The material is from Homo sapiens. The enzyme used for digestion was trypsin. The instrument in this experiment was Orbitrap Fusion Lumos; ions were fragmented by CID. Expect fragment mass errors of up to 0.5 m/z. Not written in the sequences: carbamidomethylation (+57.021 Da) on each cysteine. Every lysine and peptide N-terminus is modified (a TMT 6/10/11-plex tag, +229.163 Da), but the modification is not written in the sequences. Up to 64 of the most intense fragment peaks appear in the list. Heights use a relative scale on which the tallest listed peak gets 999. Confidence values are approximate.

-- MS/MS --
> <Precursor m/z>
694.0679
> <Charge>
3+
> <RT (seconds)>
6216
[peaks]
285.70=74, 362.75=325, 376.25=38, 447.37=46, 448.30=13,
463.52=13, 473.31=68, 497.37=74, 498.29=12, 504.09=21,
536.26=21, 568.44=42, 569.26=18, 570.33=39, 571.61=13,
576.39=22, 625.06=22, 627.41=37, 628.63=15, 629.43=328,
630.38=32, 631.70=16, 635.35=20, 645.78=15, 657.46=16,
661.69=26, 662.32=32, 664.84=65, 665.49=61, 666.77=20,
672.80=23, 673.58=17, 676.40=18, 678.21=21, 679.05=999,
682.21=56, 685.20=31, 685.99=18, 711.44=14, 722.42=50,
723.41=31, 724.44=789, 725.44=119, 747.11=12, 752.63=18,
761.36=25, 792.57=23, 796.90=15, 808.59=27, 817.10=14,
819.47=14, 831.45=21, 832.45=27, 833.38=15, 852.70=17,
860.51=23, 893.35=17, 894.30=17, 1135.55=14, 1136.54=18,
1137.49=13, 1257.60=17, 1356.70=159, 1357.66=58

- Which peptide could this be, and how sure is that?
  GPLPAGPPPEDVPGPPK, very high

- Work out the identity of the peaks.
  285.70: y3++
362.75: y5++
376.25: y1+
473.31: y2+
497.37: b3+
498.29: b3+ isotope
570.33: y3+
576.39: b4-H2O+
627.41: y4+
629.43: b11++
665.49: b5+
679.05: b12++
722.42: b6+
724.44: y5+
725.44: y5+ isotope
792.57: y14++
1356.70: b12+
1357.66: b12+ isotope

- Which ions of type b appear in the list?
  b3, b5, b6, b11 and b12.

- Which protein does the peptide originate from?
  F-box/LRR-repeat protein 19 (FBXL19, Q6PCT2), residues 197 to 213.